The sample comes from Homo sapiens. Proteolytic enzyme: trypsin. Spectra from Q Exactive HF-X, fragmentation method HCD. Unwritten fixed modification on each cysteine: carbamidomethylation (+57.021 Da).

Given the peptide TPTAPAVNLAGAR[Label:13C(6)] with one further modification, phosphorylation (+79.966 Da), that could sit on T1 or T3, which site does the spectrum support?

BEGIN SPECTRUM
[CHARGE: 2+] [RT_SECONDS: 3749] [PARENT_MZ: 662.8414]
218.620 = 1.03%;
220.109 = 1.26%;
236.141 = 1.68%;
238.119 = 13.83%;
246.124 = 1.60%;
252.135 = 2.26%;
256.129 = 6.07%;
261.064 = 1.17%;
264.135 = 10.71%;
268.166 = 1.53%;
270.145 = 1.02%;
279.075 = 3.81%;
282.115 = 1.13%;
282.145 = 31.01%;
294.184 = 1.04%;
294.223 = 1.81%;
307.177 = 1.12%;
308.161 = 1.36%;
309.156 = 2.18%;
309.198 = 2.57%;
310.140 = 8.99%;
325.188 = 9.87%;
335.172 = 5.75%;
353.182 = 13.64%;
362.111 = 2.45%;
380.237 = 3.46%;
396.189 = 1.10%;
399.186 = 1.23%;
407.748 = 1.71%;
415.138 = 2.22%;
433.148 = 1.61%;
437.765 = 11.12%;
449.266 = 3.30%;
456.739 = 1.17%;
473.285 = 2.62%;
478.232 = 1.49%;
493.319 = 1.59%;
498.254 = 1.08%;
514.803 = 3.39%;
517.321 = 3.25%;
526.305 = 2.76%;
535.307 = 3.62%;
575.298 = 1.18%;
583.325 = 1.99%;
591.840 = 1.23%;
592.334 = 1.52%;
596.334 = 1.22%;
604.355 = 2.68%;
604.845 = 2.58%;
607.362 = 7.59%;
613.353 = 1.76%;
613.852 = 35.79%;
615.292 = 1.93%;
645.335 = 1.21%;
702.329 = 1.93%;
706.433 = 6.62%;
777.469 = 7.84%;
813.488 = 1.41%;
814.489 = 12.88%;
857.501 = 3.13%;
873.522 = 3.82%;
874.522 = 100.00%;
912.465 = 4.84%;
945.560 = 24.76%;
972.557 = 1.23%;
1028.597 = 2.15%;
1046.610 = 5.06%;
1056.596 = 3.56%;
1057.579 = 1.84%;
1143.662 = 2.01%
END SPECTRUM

Compatible with b2 at 279.075, y11 at 1046.610 and y12 at 1143.662: T1. Not compatible: T3. The modification resides on T1; written in full, T[Phospho]PTAPAVNLAGAR[Label:13C(6)].

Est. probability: 0.99
Fragment assignments:
874.52,y9
613.85,precursor-H3PO4 2+
282.15,b3-H3PO4
945.56,y10
353.18,b4-H3PO4
437.77,y9 2+
777.47,y8
607.36,y6
706.43,y7
1046.61,y11
279.08,b2
380.24,y4
514.80,y11-H2O 2+
857.50,y9-NH3
473.29,y10 2+
309.20,y3
362.11,b3-H2O
252.14,internal-PTA-H2O
1028.60,y11-H2O
1143.66,y12
433.15,b4-H2O
493.32,y5
268.17,internal-PAV
261.06,b2-H2O
270.15,internal-PTA